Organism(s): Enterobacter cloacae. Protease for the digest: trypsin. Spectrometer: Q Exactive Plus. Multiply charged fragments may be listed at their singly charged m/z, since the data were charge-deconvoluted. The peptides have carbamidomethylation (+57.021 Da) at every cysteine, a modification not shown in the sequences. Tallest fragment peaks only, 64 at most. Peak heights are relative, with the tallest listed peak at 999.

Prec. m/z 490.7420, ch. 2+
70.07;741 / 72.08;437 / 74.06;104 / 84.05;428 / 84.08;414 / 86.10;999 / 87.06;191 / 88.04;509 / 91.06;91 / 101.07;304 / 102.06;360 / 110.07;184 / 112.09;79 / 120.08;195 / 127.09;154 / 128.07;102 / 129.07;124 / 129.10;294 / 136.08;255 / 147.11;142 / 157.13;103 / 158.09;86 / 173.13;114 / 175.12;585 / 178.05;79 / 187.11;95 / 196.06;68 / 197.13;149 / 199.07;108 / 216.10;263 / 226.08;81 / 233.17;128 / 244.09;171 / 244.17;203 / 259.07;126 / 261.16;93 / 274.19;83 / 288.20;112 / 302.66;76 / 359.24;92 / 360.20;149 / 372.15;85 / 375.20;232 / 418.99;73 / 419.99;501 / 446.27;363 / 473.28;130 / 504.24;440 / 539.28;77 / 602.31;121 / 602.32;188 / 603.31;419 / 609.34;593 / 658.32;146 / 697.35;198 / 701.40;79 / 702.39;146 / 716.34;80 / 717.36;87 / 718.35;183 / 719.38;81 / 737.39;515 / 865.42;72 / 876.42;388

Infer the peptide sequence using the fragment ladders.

Converting the precursor at m/z 490.7420 (2+) to neutral mass gives 979.469 Da.

Take water plus a proton (19.018) as the start and read the y series from the C-terminus:
y1 175.12: +156.10 = R
y2 288.20: +113.08 = L/I
y3 359.24: +71.04 = A
y4 446.27: +87.03 = S
y5 609.34: +163.07 = Y
y6 737.39: +128.05 = Q
The whole peptide (MH+) lies 243.09 above the last y ion, matching a gap (could be D + Q, or E + N, or G + W, in either order)

Reading from the N-terminal end, the b series starts at a proton (1.007):
b2 244.09: +243.08 = a gap (could be D + Q, or E + N, or G + W, in either order)
b3 372.15: +128.06 = Q

Sequence with mass gaps: <gap 243.08>QYSALR. Any L could be I.

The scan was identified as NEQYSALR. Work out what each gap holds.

243.08: NE, 243.086 by calculation
The peptide's calculated mass is 979.472 Da.

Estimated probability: 99%
What each peak is: 84.05: Imm-E-H2O, 86.10: Imm-L/I, 87.06: a_1, 101.07: Imm-Q, 102.06: Imm-E, 112.09: Imm-R-NH3, 136.08: Imm-Y, 158.09: y_1-NH3, 175.12: y_1, 216.10: a_2, 226.08: b_2-H2O, 244.09: b_2, 288.20: y_2, 359.24: y_3, 360.20: y_6-H2O^2, 372.15: b_3, 446.27: y_4, 609.34: y_5, 719.38: y_6-H2O, 737.39: y_6